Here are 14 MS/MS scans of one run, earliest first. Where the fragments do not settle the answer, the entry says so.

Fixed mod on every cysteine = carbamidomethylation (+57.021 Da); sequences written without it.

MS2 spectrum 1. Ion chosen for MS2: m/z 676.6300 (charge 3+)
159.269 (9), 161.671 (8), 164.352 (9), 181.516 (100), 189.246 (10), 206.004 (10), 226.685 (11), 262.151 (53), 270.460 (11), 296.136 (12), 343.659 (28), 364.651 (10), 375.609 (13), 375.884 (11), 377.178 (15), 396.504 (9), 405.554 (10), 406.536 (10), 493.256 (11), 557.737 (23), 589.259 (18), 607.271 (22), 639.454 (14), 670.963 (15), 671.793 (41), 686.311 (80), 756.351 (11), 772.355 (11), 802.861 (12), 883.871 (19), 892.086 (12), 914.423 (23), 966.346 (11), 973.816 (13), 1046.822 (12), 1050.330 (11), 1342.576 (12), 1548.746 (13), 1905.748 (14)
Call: ASHEHKDHGDVEPPDDSR
Probability correct: 90%
Cleavages seen: 7 of 17
Identified fragments: 262.151 is y2 | 377.178 is y3 | 589.259 is y5 | 686.311 is y6 | 343.659 is y6²⁺ | 914.423 is y8 | 296.136 is b3 | 557.737 is b10²⁺ | 607.271 is b11²⁺ | 1342.576 is b12 | 671.793 is b12²⁺ | 883.871 is b16²⁺ | 670.963 is p-NH3³⁺

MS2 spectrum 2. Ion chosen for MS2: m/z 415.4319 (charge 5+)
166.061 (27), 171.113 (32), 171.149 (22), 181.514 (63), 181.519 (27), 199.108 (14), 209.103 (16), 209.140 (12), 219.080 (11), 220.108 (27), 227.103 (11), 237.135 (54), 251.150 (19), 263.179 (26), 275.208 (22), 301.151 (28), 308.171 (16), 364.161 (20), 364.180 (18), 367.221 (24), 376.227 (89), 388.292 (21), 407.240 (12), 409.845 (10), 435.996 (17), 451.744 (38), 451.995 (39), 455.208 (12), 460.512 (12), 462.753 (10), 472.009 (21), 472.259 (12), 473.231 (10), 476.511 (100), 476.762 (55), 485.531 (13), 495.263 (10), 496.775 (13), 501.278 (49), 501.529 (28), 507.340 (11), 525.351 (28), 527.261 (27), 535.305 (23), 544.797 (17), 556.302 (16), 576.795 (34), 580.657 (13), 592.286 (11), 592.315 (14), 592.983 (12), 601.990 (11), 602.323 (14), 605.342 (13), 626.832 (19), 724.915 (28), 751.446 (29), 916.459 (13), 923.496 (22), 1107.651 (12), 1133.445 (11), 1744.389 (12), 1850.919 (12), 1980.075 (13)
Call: AVVHAM[Oxidation]LGQVKGDPEHLKK
Probability correct: 99%
Cleavages seen: 9 of 18
Identified fragments: 275.208 is y2 | 388.292 is y3 | 525.351 is y4 | 263.179 is y4²⁺ | 751.446 is y6 | 376.227 is y6²⁺ | 251.150 is y6³⁺ | 923.496 is y8 | 724.915 is y13²⁺ | 556.302 is y15³⁺ | 601.990 is y16³⁺ | 171.113 is b2 | 407.240 is b4 | 507.340 is y4-H2O | 367.221 is y6-H2O²⁺ | 301.151 is internal KGD | 308.171 is internal VHA | 364.161 is internal PEH | 455.208 is internal VHAM[Oxidation] | 605.342 is internal PEHLK | 602.323 is y16³⁺ 13C

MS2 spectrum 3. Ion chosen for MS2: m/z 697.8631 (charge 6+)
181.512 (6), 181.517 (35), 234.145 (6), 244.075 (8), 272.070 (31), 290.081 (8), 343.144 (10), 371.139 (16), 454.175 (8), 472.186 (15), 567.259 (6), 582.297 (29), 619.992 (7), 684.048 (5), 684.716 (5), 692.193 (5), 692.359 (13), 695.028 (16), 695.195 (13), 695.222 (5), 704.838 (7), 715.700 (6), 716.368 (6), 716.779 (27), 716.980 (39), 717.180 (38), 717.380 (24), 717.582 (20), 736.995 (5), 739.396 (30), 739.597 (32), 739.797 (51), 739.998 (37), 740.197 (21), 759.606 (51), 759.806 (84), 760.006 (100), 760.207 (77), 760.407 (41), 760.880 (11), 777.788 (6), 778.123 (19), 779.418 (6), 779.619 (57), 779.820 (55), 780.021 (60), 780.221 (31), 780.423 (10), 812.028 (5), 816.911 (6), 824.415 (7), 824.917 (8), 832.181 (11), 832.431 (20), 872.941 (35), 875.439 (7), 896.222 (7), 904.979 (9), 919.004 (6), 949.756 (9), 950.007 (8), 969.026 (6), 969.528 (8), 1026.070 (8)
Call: ECVTLVRPVSDEEALRNLDKLPEEELRPEFVEGVSK
Probability correct: 60%
Alternative assignments: anything else (prob. 40%)
Identified fragments: 234.145 is y2 | 824.415 is y14²⁺ | 872.941 is y15²⁺ | 582.297 is y15³⁺ | 619.992 is y16³⁺ | 290.081 is b2 | 272.070 is b2-H2O | 371.139 is b3-H2O | 472.186 is b4-H2O | 695.028 is p-NH3⁶⁺ | 695.195 is p-NH3⁶⁺ 13C | 824.917 is y14²⁺ 13C

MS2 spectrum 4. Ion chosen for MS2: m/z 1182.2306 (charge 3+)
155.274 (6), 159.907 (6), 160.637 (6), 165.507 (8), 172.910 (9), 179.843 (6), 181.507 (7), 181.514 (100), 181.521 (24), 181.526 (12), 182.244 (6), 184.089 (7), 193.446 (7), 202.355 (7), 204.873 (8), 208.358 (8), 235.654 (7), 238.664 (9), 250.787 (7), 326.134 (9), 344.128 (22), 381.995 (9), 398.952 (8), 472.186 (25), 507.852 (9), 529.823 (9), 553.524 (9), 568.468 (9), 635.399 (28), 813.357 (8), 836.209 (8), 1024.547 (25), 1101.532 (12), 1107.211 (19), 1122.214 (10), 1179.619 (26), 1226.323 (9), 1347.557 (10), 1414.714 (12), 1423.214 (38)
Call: [Acetyl]-ADPMDQPSTSDPVDNQIFGEQGGLRPDHPLLR
Probability correct: 60%
Alternative assignments: anything else (prob. 40%)
Identified fragments: 635.399 is y5 | 1179.619 is y21²⁺ | 1423.214 is y26²⁺ | 326.134 is b3 | 1414.714 is y26-NH3²⁺

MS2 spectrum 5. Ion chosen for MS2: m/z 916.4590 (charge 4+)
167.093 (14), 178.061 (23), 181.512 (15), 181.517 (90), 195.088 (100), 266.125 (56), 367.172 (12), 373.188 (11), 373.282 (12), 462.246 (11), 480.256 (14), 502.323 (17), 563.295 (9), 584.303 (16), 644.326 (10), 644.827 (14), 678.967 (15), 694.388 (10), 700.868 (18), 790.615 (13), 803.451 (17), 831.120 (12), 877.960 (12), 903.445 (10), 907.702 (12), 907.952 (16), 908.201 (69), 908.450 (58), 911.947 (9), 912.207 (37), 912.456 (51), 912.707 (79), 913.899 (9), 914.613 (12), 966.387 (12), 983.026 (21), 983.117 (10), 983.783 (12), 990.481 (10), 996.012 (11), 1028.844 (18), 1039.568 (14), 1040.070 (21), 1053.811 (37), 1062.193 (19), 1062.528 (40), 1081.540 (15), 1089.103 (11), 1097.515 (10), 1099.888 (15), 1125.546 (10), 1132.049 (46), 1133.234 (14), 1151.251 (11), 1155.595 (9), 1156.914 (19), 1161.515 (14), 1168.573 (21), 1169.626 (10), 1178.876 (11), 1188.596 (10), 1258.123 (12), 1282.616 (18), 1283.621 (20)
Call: GHATLTLVNNEHLPFQFAFDKNSYDATEELIK
Probability correct: 90%
Cleavages seen: 14 of 31
Identified fragments: 373.282 is y3 | 502.323 is y4 | 803.451 is y7 | 1081.540 is y9 | 1168.573 is y10 | 1282.616 is y11 | 1132.049 is y19²⁺ | 1188.596 is y20²⁺ | 990.481 is y25³⁺ | 1133.234 is y29³⁺ | 1156.914 is y30³⁺ | 195.088 is b2 | 266.125 is b3 | 367.172 is b4 | 480.256 is b5 | 694.388 is b7 | 644.326 is b12²⁺ | 700.868 is b13²⁺ | 996.012 is b18²⁺ | 1097.515 is b29³⁺ | 462.246 is b5-H2O | 563.295 is b6-H2O | 877.960 is b16-H2O²⁺ | 167.093 is a2 | 911.947 is p-H2O⁴⁺ | 912.207 is p-NH3⁴⁺ | 373.188 is internal PFQ | 644.827 is b12²⁺ 13C | 912.456 is p-NH3⁴⁺ 13C | 912.707 is p-NH3⁴⁺ 13C2 | 1283.621 is y11 13C

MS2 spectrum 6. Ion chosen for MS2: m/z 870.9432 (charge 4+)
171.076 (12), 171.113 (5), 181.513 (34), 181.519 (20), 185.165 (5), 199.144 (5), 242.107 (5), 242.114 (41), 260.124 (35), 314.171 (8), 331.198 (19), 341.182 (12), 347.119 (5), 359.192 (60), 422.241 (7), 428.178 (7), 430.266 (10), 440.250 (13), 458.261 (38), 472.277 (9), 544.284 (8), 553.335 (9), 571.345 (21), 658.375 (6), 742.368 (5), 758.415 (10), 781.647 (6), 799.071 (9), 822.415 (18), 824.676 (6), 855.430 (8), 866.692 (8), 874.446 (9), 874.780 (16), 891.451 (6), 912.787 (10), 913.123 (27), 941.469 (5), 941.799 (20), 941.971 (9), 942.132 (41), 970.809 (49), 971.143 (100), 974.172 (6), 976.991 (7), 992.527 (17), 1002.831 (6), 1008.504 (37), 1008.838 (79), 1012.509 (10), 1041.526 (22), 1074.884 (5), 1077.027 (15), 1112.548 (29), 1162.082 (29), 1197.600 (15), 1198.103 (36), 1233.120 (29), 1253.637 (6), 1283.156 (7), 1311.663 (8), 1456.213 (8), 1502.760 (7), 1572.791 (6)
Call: STAVVLSSDGVAAVAEAATAHATFNFPHTLGGASPR
Probability correct: 99%
Cleavages seen: 23 of 35
Identified fragments: 544.284 is y6 | 758.415 is y8 | 992.527 is y10 | 1253.637 is y12 | 1572.791 is y15 | 855.430 is y16²⁺ | 941.469 is y18²⁺ | 976.991 is y19²⁺ | 1012.509 is y20²⁺ | 1077.027 is y21²⁺ | 1112.548 is y22²⁺ | 1162.082 is y23²⁺ | 1197.600 is y24²⁺ | 1233.120 is y25²⁺ | 822.415 is y25³⁺ | 874.446 is y27³⁺ | 912.787 is y28³⁺ | 941.799 is y29³⁺ | 970.809 is y30³⁺ | 1008.504 is y31³⁺ | 260.124 is b3 | 359.192 is b4 | 458.261 is b5 | 571.345 is b6 | 658.375 is b7 | 942.132 is b29³⁺ | 1041.526 is b33³⁺ | 742.368 is y14-H2O²⁺ | 171.076 is b2-H2O | 242.114 is b3-H2O | 341.182 is b4-H2O | 440.250 is b5-H2O | 553.335 is b6-H2O | 331.198 is a4 | 430.266 is a5 | 866.692 is p-NH3⁴⁺ | 171.113 is internal AV | 199.144 is internal VV | 347.119 is internal SSDG | 874.780 is y27³⁺ 13C | 913.123 is y28³⁺ 13C | 941.971 is y18²⁺ 13C | 971.143 is y30³⁺ 13C | 1008.838 is y31³⁺ 13C | 1198.103 is y24²⁺ 13C

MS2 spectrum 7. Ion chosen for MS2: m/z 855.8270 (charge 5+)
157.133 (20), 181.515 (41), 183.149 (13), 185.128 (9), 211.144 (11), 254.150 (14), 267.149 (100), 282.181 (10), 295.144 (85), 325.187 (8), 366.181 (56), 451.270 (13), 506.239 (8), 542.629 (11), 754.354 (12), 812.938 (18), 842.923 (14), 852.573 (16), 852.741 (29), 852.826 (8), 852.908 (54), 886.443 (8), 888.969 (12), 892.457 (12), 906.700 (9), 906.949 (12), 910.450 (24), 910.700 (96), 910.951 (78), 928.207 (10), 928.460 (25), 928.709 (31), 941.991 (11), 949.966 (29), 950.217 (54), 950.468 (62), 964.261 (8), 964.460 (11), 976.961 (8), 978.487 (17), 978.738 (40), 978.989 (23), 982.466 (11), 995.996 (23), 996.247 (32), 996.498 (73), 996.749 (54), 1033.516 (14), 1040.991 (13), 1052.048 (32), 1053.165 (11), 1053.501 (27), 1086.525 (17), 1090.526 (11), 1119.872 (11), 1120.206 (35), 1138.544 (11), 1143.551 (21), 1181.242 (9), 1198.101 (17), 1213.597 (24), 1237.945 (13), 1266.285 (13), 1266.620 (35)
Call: FFAISAPLATVFDNTGKDTVVQFSVKHEQDLDCGGGYIK
Probability correct: 90%
Cleavages seen: 13 of 38
Identified fragments: 754.354 is y7 | 982.466 is y9 | 976.961 is y17²⁺ | 1040.991 is y18²⁺ | 1090.526 is y19²⁺ | 1053.165 is y28³⁺ | 1119.872 is y30³⁺ | 1143.551 is y31³⁺ | 1181.242 is y32³⁺ | 1213.597 is y33³⁺ | 1266.285 is y35³⁺ | 295.144 is b2 | 366.181 is b3 | 964.460 is y9-H2O | 267.149 is a2 | 282.181 is internal APL | 1053.501 is y28³⁺ 13C | 1120.206 is y30³⁺ 13C | 1266.620 is y35³⁺ 13C

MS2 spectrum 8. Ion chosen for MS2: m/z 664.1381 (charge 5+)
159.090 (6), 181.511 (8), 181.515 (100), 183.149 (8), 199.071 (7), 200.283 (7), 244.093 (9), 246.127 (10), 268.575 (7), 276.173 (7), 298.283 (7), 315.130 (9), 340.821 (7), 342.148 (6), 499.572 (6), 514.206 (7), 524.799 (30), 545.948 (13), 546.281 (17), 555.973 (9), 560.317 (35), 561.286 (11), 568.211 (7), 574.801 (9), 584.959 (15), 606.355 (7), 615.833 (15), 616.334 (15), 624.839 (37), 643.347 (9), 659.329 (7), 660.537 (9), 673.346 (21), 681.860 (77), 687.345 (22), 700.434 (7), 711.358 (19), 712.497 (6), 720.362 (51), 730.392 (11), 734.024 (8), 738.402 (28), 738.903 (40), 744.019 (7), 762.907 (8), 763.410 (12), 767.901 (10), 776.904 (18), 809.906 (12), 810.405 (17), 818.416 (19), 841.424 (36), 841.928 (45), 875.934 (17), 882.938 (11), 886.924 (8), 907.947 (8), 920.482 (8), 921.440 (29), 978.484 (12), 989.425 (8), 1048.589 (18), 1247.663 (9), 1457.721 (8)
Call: [Acetyl]-AAKDLLEHIDFSGLECLNEAPNHGVANVLK
Probability correct: 90%
Cleavages seen: 11 of 29
Identified fragments: 700.434 is y7 | 1048.589 is y10 | 524.799 is y10²⁺ | 560.317 is y11²⁺ | 624.839 is y12²⁺ | 681.860 is y13²⁺ | 738.402 is y14²⁺ | 818.416 is y15²⁺ | 545.948 is y15³⁺ | 882.938 is y16²⁺ | 920.482 is b8 | 574.801 is b10²⁺ | 720.362 is b13²⁺ | 776.904 is b14²⁺ | 841.424 is b15²⁺ | 561.286 is b15³⁺ | 921.440 is b16²⁺ | 615.833 is y12-H2O²⁺ | 673.346 is y13-NH3²⁺ | 809.906 is y15-NH3²⁺ | 711.358 is b13-H2O²⁺ | 767.901 is b14-H2O²⁺ | 660.537 is p-H2O⁵⁺ | 244.093 is internal NE | 315.130 is internal NEA | 546.281 is y15³⁺ 13C | 616.334 is y12-H2O²⁺ 13C | 738.903 is y14²⁺ 13C | 810.405 is y15-NH3²⁺ 13C | 841.928 is b15²⁺ 13C

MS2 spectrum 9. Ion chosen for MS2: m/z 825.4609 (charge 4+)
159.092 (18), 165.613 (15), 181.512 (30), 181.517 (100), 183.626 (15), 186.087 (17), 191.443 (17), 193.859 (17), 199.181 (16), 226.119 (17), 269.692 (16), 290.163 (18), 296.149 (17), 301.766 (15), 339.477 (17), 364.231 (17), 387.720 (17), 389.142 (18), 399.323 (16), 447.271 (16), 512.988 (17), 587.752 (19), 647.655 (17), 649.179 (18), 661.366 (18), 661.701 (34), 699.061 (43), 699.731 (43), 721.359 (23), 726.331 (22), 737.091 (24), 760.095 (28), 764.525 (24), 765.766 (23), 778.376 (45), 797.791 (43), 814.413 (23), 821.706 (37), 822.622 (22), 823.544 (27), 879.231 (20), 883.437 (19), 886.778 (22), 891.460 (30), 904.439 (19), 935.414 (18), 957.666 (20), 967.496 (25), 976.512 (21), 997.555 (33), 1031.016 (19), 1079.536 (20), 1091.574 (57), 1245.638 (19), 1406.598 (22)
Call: KADELLDLVWKPIHSVHLISLIGMDLGGTK
Probability correct: 90%
Cleavages seen: 8 of 29
Identified fragments: 721.359 is y7 | 778.376 is y8 | 891.460 is y9 | 1091.574 is y11 | 997.555 is b9 | 661.366 is b17³⁺ | 699.061 is b18³⁺ | 765.766 is b20³⁺ | 364.231 is internal HLI | 159.092 is W immonium | 661.701 is b17³⁺ 13C

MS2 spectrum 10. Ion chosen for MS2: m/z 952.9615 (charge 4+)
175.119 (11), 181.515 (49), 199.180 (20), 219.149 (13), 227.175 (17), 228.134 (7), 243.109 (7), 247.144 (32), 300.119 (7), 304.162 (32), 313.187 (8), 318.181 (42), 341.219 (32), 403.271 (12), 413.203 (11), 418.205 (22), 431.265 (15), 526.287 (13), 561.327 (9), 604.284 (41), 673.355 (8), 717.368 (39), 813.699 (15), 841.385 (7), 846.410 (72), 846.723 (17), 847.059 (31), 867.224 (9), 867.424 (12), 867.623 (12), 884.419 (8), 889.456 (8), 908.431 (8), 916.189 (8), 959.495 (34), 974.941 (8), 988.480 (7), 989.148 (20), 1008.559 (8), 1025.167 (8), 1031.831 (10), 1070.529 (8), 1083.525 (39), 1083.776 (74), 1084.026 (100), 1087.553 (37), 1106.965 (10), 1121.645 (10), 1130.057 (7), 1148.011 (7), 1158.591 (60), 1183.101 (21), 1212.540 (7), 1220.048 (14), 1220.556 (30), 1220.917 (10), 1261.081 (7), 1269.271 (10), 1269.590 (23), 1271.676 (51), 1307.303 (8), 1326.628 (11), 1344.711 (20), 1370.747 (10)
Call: LLNLGCATGHPSFVM[Oxidation]SCSFTNQVIAQLELWNER
Probability correct: 90%
Cleavages seen: 14 of 32
Identified fragments: 175.119 is y1 | 304.162 is y2 | 418.205 is y3 | 604.284 is y4 | 717.368 is y5 | 846.410 is y6 | 959.495 is y7 | 1087.553 is y8 | 1158.591 is y9 | 1271.676 is y10 | 1370.747 is y11 | 227.175 is b2 | 341.219 is b3 | 974.941 is b18²⁺ | 1220.048 is b22²⁺ | 1269.590 is b23²⁺ | 1070.529 is y8-NH3 | 1261.081 is b23-NH3²⁺ | 199.180 is a2 | 219.149 is internal FV-CO | 228.134 is internal LN | 243.109 is internal NQ | 247.144 is internal FV | 313.187 is internal IAQ | 1220.556 is b22²⁺ 13C

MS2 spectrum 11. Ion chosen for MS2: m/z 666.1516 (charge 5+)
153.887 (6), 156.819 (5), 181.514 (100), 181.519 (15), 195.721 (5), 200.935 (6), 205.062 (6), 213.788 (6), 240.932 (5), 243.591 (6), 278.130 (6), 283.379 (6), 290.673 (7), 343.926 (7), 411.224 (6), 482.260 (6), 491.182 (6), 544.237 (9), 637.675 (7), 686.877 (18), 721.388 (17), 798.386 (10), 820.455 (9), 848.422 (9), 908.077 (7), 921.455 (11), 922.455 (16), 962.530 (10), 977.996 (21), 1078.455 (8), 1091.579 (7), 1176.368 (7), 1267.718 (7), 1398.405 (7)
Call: KGGGDEPQAEEQKIGAVFIPAIEAAVQEFVAK
Probability correct: 90%
Cleavages seen: 8 of 31
Identified fragments: 721.388 is y6 | 820.455 is y7 | 962.530 is y9 | 1091.579 is y10 | 686.877 is y13²⁺ | 544.237 is b6 | 798.386 is b16²⁺ | 921.455 is b18²⁺ | 977.996 is b19²⁺ | 411.224 is internal PAIE | 482.260 is internal PAIEA

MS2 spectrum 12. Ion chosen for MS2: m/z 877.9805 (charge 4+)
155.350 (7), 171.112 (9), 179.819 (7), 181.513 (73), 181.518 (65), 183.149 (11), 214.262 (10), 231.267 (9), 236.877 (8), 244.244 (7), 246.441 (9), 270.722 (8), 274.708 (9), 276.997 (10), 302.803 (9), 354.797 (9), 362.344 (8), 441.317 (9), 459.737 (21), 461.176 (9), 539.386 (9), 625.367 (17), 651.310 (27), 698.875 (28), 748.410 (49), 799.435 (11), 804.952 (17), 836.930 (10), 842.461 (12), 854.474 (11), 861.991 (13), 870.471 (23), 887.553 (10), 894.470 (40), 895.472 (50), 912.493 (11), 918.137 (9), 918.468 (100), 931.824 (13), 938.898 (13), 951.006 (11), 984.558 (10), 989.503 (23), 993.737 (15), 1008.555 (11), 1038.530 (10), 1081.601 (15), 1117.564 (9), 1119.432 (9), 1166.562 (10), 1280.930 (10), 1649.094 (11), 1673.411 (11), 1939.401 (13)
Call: LAAAQAVAASGAVSDIVLLPISPLYQAPAVPSEYR
Probability correct: 90%
Cleavages seen: 9 of 34
Identified fragments: 651.310 is y5 | 918.468 is y8 | 459.737 is y8²⁺ | 989.503 is y9 | 1117.564 is y10 | 894.470 is y16²⁺ | 951.006 is y17²⁺ | 625.367 is b7 | 854.474 is b10 | 1081.601 is b13 | 836.930 is y15-H2O²⁺

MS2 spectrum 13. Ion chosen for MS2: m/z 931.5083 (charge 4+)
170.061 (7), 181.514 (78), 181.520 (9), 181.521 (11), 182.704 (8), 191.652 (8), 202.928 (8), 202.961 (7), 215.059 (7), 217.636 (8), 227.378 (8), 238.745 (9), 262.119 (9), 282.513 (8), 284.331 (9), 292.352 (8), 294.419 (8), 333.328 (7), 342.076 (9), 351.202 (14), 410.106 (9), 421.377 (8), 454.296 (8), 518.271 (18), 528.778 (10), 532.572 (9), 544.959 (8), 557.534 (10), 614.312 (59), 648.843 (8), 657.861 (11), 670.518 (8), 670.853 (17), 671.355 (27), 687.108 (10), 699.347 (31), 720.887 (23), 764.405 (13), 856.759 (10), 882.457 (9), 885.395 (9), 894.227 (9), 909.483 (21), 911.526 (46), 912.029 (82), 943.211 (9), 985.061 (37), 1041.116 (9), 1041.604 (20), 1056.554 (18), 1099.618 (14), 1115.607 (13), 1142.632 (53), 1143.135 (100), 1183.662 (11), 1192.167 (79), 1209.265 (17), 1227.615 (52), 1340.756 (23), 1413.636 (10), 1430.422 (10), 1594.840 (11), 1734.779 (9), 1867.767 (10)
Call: FLSHDVPLFNGIVSDLFPGITLPKPDYGPLAAALK
Probability correct: 90%
Cleavages seen: 11 of 34
Identified fragments: 1115.607 is y11 | 1340.756 is y13 | 911.526 is y18²⁺ | 985.061 is y19²⁺ | 1041.604 is y20²⁺ | 1142.632 is y22²⁺ | 1192.167 is y23²⁺ | 699.347 is b6 | 909.483 is b8 | 1056.554 is b9 | 528.778 is b9²⁺ | 1227.615 is b11 | 614.312 is b11²⁺ | 670.853 is b12²⁺ | 1183.662 is y23-NH3²⁺ | 671.355 is a6 | 262.119 is internal FN | 912.029 is y18²⁺ 13C | 1143.135 is y22²⁺ 13C

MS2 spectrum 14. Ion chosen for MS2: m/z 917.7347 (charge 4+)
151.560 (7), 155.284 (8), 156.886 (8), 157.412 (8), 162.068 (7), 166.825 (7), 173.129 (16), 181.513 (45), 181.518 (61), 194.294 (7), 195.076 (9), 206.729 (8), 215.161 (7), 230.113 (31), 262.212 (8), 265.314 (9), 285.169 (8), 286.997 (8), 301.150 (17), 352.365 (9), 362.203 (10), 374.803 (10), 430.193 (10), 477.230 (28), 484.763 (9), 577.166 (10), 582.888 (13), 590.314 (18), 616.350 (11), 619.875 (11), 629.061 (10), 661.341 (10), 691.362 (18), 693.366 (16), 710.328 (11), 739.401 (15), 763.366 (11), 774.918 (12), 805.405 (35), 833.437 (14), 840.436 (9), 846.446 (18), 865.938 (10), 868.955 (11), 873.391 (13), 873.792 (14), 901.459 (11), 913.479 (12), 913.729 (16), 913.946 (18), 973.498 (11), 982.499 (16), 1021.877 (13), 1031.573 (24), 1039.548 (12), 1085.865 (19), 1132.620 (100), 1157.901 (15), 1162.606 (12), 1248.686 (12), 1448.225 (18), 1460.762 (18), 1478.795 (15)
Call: TQAELEDTILHLLSTATGSLLDNVTLINTLDQSK
Probability correct: 90%
Cleavages seen: 15 of 33
Identified fragments: 362.203 is y3 | 477.230 is y4 | 590.314 is y5 | 691.362 is y6 | 805.405 is y7 | 1031.573 is y9 | 1132.620 is y10 | 616.350 is y11²⁺ | 1460.762 is y13 | 230.113 is b2 | 301.150 is b3 | 430.193 is b4 | 739.401 is b13²⁺ | 833.437 is b15²⁺ | 868.955 is b16²⁺ | 901.459 is y8-NH3 | 982.499 is b19-H2O²⁺ | 913.479 is p-NH3⁴⁺ | 913.729 is p-NH3⁴⁺ 13C

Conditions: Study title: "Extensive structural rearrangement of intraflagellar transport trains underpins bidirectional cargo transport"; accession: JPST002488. Organism of origin: Chlamydomonas reinhardtii. Recorded for this sample: strain: CC-4422 (dhc1b-3, mt+); genotype: dhc1b-3 temperature-sensitive dynein-2 heavy chain mutant; material: cilia; treatment: 34 °C for 10 hours, in situ DSSO cross-linking; medium: Tris-acetate-phosphate (TAP); extract: DSSO cross-linked peptides, size exclusion chromatography fraction; fraction: SEC B2. Peptides were generated by digestion with trypsin. The mass spectrometer was Orbitrap Eclipse.